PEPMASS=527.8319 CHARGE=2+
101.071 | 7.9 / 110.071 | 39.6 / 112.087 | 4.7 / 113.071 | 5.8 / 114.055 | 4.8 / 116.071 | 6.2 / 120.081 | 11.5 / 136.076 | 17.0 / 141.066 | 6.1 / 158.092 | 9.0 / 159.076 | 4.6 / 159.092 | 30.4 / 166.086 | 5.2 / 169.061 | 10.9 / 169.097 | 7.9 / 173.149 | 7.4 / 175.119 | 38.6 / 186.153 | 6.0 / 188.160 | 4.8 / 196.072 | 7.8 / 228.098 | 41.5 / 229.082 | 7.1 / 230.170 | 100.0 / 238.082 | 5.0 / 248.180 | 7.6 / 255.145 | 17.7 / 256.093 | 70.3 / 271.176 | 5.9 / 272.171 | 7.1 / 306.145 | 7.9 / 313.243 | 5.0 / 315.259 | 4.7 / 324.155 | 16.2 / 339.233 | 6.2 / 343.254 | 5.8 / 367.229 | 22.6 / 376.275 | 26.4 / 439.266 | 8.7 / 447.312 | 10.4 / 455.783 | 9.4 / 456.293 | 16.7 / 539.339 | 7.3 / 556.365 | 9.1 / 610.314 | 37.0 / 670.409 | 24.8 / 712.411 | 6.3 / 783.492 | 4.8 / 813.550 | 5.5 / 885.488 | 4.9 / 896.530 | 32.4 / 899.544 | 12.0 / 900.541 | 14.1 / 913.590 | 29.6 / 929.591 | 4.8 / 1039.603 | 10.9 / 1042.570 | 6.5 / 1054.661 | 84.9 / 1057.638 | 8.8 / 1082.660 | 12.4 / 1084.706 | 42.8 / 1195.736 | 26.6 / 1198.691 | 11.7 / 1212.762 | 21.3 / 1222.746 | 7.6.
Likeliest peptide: [+229.1629]-LNVNLPR, 0.90
Molecular formula: C44[13C]4H84N13[15N]O12
Theoretical neutral mass: 1053.6498 Da
Precursor mass error: -0.5 ppm
Matched intensity: 30%
Residues the ladder does not order: N2-V3
Identified fragments: y1 175.119 | y2 272.171 | y6 712.411 | b1 343.254 | b3 556.365 | b4 670.409 | b5 783.492 | y1-NH3 158.092 | y2-NH3 255.145 | b3-NH3 539.339 | a1 315.259 | precursor 1054.661 | imm(R-NH3) 112.087 | tag ion 230.170

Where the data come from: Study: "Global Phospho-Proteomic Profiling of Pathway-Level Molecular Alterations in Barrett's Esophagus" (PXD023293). Sample origin: Homo sapiens. Enzyme used for proteolysis: trypsin. Mass spectrometer used: Q Exactive HF-X. Multiply charged fragments may be listed at their singly charged m/z, since the data were charge-deconvoluted.